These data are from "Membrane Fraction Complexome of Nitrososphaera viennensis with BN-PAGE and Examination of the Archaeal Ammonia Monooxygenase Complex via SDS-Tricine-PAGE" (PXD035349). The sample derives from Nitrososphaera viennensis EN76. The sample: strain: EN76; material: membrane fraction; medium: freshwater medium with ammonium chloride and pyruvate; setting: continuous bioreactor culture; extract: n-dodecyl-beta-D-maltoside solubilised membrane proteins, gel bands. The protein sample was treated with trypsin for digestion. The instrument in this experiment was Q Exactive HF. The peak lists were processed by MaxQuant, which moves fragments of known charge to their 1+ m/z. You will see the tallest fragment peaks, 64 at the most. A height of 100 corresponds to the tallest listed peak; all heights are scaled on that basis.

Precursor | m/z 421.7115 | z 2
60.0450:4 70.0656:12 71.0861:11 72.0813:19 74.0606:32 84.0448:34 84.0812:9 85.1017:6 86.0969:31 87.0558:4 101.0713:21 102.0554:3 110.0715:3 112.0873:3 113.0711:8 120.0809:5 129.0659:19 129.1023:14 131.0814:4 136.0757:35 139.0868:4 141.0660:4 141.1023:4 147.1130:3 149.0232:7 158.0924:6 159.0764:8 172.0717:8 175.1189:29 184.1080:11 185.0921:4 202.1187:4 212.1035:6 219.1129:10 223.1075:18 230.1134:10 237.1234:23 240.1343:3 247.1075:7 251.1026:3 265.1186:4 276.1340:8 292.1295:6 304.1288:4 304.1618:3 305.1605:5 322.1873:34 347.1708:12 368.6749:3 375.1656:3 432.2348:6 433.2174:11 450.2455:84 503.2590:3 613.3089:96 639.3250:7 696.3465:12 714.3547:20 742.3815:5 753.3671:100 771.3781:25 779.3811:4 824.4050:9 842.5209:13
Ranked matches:
1. AGTYQFR (99%)
Modifications: none | Calculated mass: 841.4083 Da | Explained intensity: 72% | Cleavages seen: 6 of 6 | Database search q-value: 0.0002 | Protein: Uncharacterized protein (NVIE_013090, A0A060HG03) | Protein positions: 112-118 | Neutral mass: 841.408 Da | Order not shown by the fragments: none
Assigned peaks: 74.0606 [Imm-T]; 84.0448 [Imm-Q-NH3]; 101.0713 [a2]; 112.0873 [Imm-R-NH3]; 120.0809 [Imm-F]; 129.0659 [b2]; 131.0814 [internal GT-CO]; 136.0757 [Imm-Y]; 141.0660 [internal GT-H2O]; 158.0924 [y1-NH3]; 159.0764 [internal GT]; 175.1189 [y1]; 202.1187 [a3]; 212.1035 [b3-H2O]; 230.1134 [b3]; 237.1234 [internal TY-CO]; 247.1075 [internal TY-H2O]; 265.1186 [internal TY]; 276.1340 [internal QF]; 292.1295 [internal YQ]; 305.1605 [y2-NH3]; 322.1873 [y2]; 375.1656 [b4-H2O]; 432.2348 [y3-H2O]; 433.2174 [y3-NH3]; 450.2455 [y3]; 613.3089 [y4]; 696.3465 [y5-H2O]; 714.3547 [y5]; 753.3671 [y6-H2O]; 771.3781 [y6]